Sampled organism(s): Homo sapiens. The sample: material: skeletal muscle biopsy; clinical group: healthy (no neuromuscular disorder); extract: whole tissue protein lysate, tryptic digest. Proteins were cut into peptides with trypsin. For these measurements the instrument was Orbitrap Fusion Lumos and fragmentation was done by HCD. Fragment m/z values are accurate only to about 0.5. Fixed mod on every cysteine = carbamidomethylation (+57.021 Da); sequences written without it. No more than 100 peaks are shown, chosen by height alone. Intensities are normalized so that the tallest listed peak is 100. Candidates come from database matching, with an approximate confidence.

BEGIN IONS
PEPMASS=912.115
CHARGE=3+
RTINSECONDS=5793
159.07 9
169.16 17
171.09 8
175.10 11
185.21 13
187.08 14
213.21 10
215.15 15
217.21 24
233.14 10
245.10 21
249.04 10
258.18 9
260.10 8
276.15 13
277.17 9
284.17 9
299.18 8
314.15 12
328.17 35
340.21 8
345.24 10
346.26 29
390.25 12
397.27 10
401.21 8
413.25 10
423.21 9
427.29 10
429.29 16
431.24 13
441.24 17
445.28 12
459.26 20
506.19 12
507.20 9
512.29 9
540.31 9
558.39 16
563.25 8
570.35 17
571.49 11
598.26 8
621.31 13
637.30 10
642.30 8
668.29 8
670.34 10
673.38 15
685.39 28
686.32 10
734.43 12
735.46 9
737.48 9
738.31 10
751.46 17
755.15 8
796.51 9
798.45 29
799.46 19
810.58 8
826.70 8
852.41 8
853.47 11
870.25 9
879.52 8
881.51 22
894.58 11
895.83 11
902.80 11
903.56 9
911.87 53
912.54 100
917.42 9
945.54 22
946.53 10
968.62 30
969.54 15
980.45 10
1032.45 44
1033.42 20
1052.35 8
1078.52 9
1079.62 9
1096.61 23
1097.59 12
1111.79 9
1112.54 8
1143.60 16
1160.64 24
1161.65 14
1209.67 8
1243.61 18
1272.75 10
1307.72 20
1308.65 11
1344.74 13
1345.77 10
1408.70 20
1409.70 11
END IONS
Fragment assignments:
* 175.10 = y1 +R
* 276.15 = y2 +T
* 423.21 = y3 +M[Oxidation]
* 570.35 = y4 +F
* 685.39 = y5 +D
* 798.45 = y6 +I
* 945.54 = y7 +F
* 1032.45 = y8 +S
* 1160.64 = y9 +Q
* 1307.72 = y10 +F
* 1408.70 = y11 +T
* 245.10 = b2 +IM
* 346.26 = b3 +T
* 459.26 = b4 +L
* 558.39 = b5 +V
* 673.38 = b6 +D
* 895.83 = b17++
* 258.18 = y2-H2O
* 668.29 = y5-NH3
* 1209.67 = b12-H2O
* 217.21 = a2
* 686.32 = y5 iso1
* 799.46 = y6 iso1
* 946.53 = y7 iso1
* 1033.42 = y8 iso1
* 1161.65 = y9 iso1
* 1308.65 = y10 iso1
* 1409.70 = y11 iso1
What it could be:
* IMTLVDPNGQGTVTFQSFIDFM[Oxidation]TR - 99%
Chemical formula: C121H188N30O38S2
Monoisotopic mass: 2733.3142 Da
Intensity explained: 34%
Source protein: Alpha-actinin-2 (ACTN2, P35609)
Position in protein: 797-820
Precursor neutral mass: 2733.323 Da
Order not shown by the fragments: I1-M2, P7-V13